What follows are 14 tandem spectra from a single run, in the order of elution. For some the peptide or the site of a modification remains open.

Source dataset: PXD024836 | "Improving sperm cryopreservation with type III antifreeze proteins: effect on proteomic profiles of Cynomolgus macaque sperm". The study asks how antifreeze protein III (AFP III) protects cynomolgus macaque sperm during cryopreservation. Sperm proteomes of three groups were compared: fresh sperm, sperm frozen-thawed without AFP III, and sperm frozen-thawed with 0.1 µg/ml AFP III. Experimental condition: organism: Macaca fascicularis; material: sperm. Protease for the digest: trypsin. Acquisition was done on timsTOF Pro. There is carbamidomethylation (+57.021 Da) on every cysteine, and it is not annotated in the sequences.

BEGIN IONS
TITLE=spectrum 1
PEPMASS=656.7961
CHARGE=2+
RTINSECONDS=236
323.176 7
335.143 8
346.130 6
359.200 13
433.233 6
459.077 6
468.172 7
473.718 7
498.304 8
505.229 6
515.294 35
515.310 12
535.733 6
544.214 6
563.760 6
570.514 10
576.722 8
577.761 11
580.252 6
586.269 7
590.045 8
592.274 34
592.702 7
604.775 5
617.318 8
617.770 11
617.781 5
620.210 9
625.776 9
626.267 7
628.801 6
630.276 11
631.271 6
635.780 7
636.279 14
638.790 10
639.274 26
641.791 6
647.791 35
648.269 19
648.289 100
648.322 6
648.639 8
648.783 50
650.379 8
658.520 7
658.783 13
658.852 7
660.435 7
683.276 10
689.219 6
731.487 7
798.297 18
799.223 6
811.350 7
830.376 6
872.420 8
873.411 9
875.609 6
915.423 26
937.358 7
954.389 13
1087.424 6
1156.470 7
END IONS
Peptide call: EGGHSNTDRPSR (toss-up)
Ions assigned: 648.289 parent-17(2+); 647.791 parent-18(2+); 592.274 y11(2+); 915.423 y8-17; 798.297 b8; 954.389 b9; 359.200 y3; 515.310 y4; 683.276 b7; 937.358 b9-17; 468.172 b5; 563.760 y10(2+)

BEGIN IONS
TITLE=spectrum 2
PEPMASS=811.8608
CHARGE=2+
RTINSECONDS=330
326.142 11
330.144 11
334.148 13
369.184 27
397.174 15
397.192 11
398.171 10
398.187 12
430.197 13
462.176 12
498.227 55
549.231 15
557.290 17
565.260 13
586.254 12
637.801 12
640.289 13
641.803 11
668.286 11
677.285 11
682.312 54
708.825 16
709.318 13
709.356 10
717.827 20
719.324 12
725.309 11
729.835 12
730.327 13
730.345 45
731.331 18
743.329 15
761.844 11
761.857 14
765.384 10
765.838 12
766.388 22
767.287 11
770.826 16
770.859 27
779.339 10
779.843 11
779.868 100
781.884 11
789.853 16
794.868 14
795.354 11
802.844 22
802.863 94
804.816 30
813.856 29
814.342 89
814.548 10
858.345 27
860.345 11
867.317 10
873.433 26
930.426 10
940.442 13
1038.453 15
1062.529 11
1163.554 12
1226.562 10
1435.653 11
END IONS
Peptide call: TSAHTSTGDGTAM(ox)ITR (likely)
Ions assigned: 779.868 parent-64(2+); 802.863 parent-18(2+); 498.227 b5; 682.312 y13(2+); 858.345 b9; 369.184 a4; 873.433 y9-64; 717.827 y14(2+); 708.825 y14-18(2+); 743.329 b8; 397.174 b4; 709.318 y14-17(2+); 725.309 b8-18; 668.286 b7-18; 326.142 internal HTS; 1226.562 y12; 765.384 y7

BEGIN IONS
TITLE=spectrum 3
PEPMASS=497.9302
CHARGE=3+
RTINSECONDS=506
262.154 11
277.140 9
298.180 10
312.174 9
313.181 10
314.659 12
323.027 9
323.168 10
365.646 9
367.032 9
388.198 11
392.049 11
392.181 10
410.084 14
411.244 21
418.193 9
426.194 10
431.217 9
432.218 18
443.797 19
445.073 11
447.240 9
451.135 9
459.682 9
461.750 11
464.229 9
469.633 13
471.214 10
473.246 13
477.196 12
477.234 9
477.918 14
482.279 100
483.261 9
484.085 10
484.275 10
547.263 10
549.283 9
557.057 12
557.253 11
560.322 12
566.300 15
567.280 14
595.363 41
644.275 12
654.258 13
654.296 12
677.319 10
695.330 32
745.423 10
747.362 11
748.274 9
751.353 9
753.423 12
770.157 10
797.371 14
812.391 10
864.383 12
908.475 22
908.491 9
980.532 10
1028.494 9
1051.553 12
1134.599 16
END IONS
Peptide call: DKPT(-h2o)AAETTLAVHR (toss-up); else DKPTAAE(-h2o)TTLAVHR (long shot); else D(-h2o)KPTAAETTLAVHR (long shot)
Ions assigned, assuming the first: 482.279 y4; 595.363 y5; 695.330 b7; 411.244 y3; 1051.553 y10-17; 677.319 b7-18; 313.181 a3; 323.168 b3-18; 312.174 y2; 908.491 y8-18

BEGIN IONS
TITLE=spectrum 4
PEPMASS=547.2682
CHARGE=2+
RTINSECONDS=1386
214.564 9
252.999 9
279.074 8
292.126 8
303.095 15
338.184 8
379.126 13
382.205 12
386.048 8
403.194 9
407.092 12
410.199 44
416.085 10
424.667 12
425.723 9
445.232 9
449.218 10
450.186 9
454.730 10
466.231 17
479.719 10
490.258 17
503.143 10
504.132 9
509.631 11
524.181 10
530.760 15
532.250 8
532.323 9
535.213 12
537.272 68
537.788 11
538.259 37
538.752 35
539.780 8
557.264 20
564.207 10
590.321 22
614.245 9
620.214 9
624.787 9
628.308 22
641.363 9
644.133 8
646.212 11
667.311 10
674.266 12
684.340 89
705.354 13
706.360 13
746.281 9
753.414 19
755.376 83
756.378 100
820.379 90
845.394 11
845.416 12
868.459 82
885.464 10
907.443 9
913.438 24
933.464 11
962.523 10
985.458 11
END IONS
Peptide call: QD(-h2o)IAFAYQR (very likely)
Ions assigned: 684.340 y5; 755.376 y6; 868.459 y7; 537.272 y4; 410.199 b4; 538.259 parent-18(2+); 538.752 parent-17(2+); 628.308 b6; 557.264 b5; 466.231 y3; 382.205 a4; 667.311 y5-17

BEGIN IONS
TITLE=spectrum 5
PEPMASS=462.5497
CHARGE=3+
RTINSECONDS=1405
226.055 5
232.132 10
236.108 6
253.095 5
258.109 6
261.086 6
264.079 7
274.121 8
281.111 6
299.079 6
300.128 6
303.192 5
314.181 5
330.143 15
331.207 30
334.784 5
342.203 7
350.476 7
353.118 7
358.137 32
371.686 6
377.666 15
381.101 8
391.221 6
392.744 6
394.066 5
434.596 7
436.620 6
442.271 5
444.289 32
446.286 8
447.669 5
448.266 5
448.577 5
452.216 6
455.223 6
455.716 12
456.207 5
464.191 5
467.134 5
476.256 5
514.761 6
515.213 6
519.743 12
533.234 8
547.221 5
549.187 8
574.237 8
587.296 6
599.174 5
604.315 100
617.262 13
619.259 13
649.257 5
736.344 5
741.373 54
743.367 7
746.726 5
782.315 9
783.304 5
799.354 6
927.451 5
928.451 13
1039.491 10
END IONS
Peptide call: YN(-nh3)PTWHCIVGR (likely)
Ions assigned: 604.315 y5; 741.373 y6; 358.137 b3; 444.289 y4; 331.207 y3; 330.143 a3; 455.716 y7-17(2+); 782.315 b6; 274.121 internal CI; 587.296 y5-17; 261.086 b2; 514.761 y8(2+); 927.451 y7; 314.181 y3-17

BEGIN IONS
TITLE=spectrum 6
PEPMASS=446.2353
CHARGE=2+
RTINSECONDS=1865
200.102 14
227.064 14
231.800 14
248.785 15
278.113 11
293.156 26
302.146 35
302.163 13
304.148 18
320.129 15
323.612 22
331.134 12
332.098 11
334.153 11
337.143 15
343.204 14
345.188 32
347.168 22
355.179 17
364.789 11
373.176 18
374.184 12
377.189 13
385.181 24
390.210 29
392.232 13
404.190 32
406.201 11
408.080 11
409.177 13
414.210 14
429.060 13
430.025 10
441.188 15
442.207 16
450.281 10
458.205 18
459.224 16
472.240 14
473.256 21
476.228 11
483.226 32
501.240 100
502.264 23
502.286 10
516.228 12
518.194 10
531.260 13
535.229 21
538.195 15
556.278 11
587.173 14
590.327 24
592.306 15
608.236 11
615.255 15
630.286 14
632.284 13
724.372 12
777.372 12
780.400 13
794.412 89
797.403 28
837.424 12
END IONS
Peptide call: PGFAQMLK (very likely)
Ions assigned: 501.240 b5; 794.412 y7; 302.146 b3; 483.226 b5-18; 404.190 internal GFAQ; 590.327 y5; 502.264 y4-17; 347.168 internal FAQ; 615.255 b6-17; 632.284 b6

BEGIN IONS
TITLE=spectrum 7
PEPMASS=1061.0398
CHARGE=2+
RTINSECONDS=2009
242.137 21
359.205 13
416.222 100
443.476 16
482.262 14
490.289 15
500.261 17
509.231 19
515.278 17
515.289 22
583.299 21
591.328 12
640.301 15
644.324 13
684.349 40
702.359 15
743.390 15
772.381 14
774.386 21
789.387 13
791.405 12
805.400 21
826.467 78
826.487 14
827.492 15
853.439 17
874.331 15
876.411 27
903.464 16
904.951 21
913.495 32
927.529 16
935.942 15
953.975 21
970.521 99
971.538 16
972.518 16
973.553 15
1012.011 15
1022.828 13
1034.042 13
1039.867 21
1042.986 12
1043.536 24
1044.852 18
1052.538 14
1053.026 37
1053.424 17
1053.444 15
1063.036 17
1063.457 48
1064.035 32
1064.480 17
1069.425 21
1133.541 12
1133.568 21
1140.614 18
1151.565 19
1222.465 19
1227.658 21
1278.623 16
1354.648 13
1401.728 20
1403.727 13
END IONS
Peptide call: TITTTTTSSSGLGSPTIVGSPR (very likely)
Ions assigned: 416.222 y4; 970.521 y10; 913.495 y9; 876.411 b9-18; 515.289 y5; 1227.658 y13; 953.975 y20(2+); 1133.568 b12-18; 1401.728 y15; 1151.565 b12; 1140.614 y12; 500.261 b5-18; 903.464 y19(2+); 702.359 b7-18; 743.390 y16-17(2+); 1052.538 parent-17(2+); 826.487 y8; 789.387 b8-18; 359.205 y3

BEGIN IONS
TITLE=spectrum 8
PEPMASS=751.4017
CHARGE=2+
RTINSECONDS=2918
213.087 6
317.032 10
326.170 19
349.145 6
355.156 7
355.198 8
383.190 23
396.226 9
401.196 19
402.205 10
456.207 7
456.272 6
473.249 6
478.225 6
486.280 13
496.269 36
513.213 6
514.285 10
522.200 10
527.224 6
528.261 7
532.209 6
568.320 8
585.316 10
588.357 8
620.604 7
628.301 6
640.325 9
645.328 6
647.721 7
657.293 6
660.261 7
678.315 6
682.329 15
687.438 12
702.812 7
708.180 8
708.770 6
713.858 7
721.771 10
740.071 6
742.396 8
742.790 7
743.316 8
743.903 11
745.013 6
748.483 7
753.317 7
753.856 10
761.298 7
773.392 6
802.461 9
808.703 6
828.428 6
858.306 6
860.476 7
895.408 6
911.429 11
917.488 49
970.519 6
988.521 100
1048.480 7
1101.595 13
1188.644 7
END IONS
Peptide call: GLETIAN(deam)DVVSLAAK (very likely)
Ions assigned: 988.521 y10; 917.488 y9; 496.269 b5-18; 383.190 b4-18; 401.196 b4; 682.329 b7-18; 1101.595 y11; 687.438 y7; 585.316 b6; 514.285 b5; 802.461 y8; 588.357 y6; 742.396 parent-18(2+); 970.519 y10-18

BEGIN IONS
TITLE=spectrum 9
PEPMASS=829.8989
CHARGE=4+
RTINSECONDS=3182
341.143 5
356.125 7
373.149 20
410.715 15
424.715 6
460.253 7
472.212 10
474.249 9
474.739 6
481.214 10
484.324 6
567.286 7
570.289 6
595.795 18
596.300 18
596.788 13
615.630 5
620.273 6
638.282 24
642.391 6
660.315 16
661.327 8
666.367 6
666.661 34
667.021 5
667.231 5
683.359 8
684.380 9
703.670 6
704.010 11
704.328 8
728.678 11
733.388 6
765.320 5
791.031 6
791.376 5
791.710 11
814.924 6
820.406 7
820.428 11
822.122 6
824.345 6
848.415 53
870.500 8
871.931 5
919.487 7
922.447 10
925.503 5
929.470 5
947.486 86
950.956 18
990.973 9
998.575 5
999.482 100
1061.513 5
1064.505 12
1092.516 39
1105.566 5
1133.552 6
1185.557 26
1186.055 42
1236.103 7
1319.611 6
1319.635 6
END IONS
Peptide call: VDHQTGPIVWGEPGTNGQHAFYQ(deam)LIHQGTK (toss-up); else VDHQTGPIVWGEPGTN(deam)GQHAFYQLIHQGTK (toss-up); else VDHQTGPIVWGEPGTNGQHAFYQLIHQ(deam)GTK (long shot)
Ions assigned, assuming the first: 999.482 y18(2+); 947.486 b9; 848.415 b8; 1186.055 y21(2+) isotope; 1092.516 y20(2+); 666.661 y18(3+); 1185.557 y21(2+); 638.282 b6; 373.149 internal WGE; 950.956 y17(2+); 596.300 b11(2+) isotope; 595.795 b11(2+); 660.315 b12(2+); 728.678 y20(3+); 820.428 a8; 472.212 internal VWGE; 922.447 y16(2+); 474.249 b9(2+); 990.973 y18-17(2+); 567.286 b10(2+); 919.487 a9; 570.289 y5; 1319.635 b12; 424.715 b8(2+); 1133.552 b10; 620.273 b6-18; 1105.566 a10; 925.503 y8; 871.931 y15(2+); 341.143 internal GEPG; 929.470 b9-18

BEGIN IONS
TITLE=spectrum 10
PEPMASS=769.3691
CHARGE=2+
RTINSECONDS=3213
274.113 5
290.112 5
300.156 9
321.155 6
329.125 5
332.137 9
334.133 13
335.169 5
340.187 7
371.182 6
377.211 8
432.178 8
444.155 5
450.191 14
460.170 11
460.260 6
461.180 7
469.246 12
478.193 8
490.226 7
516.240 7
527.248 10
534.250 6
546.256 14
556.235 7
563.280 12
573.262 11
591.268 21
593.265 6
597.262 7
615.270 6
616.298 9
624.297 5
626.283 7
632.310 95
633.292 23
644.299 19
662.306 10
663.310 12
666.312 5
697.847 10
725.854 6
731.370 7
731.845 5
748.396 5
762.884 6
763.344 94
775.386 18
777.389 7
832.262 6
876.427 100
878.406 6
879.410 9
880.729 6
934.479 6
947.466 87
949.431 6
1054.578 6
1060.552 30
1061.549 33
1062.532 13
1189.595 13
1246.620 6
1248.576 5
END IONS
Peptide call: GSFGELALMYNT(-h2o)PR (very likely)
Ions assigned: 876.427 y7; 632.310 y5; 763.344 y6; 947.466 y8; 1061.549 y9 isotope; 1060.552 y9; 591.268 b6; 644.299 b7-18; 775.386 b8; 450.191 a5; 334.133 internal FGE; 1189.595 y10; 469.246 y4; 460.170 b5-18; 573.262 b6-18; 662.306 b7; 478.193 b5; 615.270 y5-17; 1246.620 y11; 274.113 b3-18; 1248.576 b12-18; 731.845 y13-18(2+)

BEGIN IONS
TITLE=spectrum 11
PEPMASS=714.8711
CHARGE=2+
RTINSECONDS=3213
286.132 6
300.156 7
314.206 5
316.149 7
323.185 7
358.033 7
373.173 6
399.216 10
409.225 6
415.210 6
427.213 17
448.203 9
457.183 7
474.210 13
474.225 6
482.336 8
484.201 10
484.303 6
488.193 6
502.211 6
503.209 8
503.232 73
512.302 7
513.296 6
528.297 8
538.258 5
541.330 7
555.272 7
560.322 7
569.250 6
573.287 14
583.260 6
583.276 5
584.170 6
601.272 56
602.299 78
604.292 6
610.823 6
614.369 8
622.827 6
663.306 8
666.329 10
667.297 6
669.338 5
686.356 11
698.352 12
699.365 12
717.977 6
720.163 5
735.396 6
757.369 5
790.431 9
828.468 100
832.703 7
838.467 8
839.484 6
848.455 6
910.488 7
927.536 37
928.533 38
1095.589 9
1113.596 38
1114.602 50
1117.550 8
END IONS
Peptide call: SDIGEVILVGGMT(-h2o)R (long shot)
Ions assigned: 828.468 y8; 602.299 y6; 503.232 y5; 601.272 b6; 1114.602 y11 isotope; 1113.596 y11; 928.533 y9 isotope; 927.536 y9; 573.287 a6; 698.352 y7-17; 484.201 b5-18; 1095.589 y11-18; 316.149 b3; 502.211 b5; 373.173 b4; 583.276 b6-18

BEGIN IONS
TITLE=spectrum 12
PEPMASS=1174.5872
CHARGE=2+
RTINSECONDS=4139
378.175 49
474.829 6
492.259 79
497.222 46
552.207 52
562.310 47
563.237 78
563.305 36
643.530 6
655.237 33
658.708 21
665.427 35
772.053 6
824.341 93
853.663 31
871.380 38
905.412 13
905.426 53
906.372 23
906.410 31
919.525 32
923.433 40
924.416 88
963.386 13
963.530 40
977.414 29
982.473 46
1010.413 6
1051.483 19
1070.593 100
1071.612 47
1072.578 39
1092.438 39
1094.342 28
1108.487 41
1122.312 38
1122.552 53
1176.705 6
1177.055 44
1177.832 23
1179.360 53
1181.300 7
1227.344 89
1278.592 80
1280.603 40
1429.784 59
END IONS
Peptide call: NFYGGN(deam)GIVGAQVPLGAGIALACK (toss-up); else N(deam)FYGGNGIVGAQVPLGAGIALACK (long shot)
Ions assigned, assuming the first: 1070.593 y11; 824.341 b8; 1278.592 b13; 378.175 y3; 562.310 y5; 923.433 b9; 906.410 b9-17; 1051.483 b11; 905.412 b9-18

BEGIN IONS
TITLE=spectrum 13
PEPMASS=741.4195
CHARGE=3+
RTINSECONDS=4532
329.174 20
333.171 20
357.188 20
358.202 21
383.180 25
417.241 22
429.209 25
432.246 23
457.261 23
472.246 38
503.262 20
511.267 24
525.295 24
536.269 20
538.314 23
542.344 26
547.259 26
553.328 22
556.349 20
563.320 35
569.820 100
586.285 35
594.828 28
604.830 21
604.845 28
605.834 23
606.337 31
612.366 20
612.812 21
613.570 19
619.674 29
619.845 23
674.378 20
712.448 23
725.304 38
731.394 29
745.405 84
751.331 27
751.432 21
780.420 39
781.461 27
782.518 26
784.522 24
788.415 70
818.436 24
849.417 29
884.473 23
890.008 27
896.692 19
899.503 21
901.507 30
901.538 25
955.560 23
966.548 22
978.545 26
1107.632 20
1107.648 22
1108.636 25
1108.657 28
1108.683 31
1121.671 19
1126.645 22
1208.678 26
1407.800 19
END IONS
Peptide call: ALENPVRPFLAILGGAK(carb)VADK (long shot)
Ions assigned: 788.415 y8; 780.420 b7; 901.507 y9; 731.394 y7; 604.845 b11(2+); 1208.678 b11; 884.473 y9-17; 432.246 y4; 674.378 y6; 329.174 y6-17(2+); 333.171 y3

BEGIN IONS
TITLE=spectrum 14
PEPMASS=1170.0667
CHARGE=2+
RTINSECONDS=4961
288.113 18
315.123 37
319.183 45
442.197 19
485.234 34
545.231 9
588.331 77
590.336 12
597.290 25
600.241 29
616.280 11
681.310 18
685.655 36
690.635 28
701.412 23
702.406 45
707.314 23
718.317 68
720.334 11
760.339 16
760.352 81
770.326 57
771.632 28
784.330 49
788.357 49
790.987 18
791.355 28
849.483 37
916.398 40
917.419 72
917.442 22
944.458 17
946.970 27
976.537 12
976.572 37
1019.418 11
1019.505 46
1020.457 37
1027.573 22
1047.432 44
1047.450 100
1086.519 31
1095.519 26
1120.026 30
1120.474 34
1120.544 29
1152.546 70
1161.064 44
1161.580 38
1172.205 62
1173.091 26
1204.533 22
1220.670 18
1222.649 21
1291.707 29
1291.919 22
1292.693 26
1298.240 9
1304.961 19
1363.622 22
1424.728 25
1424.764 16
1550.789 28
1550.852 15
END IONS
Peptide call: VAMQDATAQMAMLQFISSGLPK via the M+1 peak (likely); else VAMQDATAQ(deam)MAMLQFISSGLPK (long shot)
Ions assigned, assuming the first: 1047.450 b10; 588.331 y6; 788.357 b8; 1161.064 parent-17(2+); 916.398 b9; 1120.026 y21(2+); 1291.707 y12; 1550.789 y14; 701.412 y7; 1220.670 y11; 976.537 y9; 616.280 b6; 545.231 b5